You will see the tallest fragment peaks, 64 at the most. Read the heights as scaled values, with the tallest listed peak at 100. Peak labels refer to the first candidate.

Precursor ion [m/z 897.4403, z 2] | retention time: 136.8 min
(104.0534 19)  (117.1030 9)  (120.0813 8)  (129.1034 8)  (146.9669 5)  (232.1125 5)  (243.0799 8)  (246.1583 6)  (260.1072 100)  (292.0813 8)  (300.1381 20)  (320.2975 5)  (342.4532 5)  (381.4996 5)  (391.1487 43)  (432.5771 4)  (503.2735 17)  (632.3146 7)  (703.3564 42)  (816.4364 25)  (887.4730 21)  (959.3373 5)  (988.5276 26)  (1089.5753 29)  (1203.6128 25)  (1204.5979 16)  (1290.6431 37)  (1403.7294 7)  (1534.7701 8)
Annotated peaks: 246.1583 (y2), 503.2735 (y4), 632.3146 (y5), 703.3564 (y6), 816.4364 (y7), 887.4730 (y8), 988.5276 (y9), 1089.5753 (y10), 1203.6128 (y11), 1290.6431 (y12), 1403.7294 (y13), 1534.7701 (y14), 260.1072 (b2), 391.1487 (b3), 232.1125 (a2), 292.0813 (internal C[Carbamidomethyl]M), 104.0534 (imm M)
Interpretation: VC[Carbamidomethyl]MLSNTTAIAEAWAR - 99%
Elemental formula: C76H124N22O24S2; Explained intensity: 81%; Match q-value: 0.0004; Termini: one end was not made by the enzyme

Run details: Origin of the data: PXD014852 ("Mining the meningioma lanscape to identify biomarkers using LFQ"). The specimen is from Homo sapiens. Sample details: material: brain tumor tissue; clinical group: meningioma. Proteolytic enzyme: trypsin. Fragmentation by HCD; spectra measured on Q Exactive.